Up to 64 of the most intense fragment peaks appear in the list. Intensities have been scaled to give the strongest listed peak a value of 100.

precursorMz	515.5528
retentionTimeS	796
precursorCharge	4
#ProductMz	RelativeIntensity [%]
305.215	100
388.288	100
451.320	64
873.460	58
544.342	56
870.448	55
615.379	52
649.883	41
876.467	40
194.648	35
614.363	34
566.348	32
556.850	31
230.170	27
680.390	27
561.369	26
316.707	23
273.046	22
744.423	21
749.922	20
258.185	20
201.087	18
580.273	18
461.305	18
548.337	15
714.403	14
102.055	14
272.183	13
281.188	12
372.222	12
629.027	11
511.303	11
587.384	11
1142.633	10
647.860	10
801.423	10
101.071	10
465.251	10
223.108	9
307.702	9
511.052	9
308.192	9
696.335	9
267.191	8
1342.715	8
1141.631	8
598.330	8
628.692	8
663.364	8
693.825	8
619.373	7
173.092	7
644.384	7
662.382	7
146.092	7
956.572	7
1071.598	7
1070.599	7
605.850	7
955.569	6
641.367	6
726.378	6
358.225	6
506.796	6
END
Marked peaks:
451.320	y1
566.348	y2
680.390	y3
556.850	y4(2+)
614.363	y5(2+)
649.883	y6(2+)
714.403	y7(2+)
749.922	y8(2+)
644.384	y9(3+)
561.369	b2
281.188	b2(2+)
316.707	b3(2+)
548.337	y2-18
662.382	y3-18
663.364	y3-17
605.850	y5-17(2+)
641.367	y6-17(2+)
544.342	b2-17
272.183	b2-18(2+)
615.379	b3-17
307.702	b3-18(2+)
308.192	b3-17(2+)
744.423	b4-17
372.222	b4-18(2+)
465.251	b6-18(2+)
101.071	a1
511.052	p-18(4+)
511.303	p-17(4+)
173.092	internal AE-28
201.087	internal AE
619.373	internal ADK[+304.2071]
102.055	immonium E
305.215	cleaved tag
Hits: {"QK[+304.2071]AEADK[+304.2071]NDK[+304.2071]": "99%"}
Mods: a TMTpro tag on K2, a TMTpro tag on K7 and a TMTpro tag on K10
Molecular formula: C70[13C]21H154N18[15N]6O28
Precursor error: -3.4 ppm
Backbone bonds with an ion: 9 of 9
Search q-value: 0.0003

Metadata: Organism of origin: Mus musculus. Digestion protease: trypsin. Instrument: Orbitrap Fusion Lumos; fragmentation: HCD.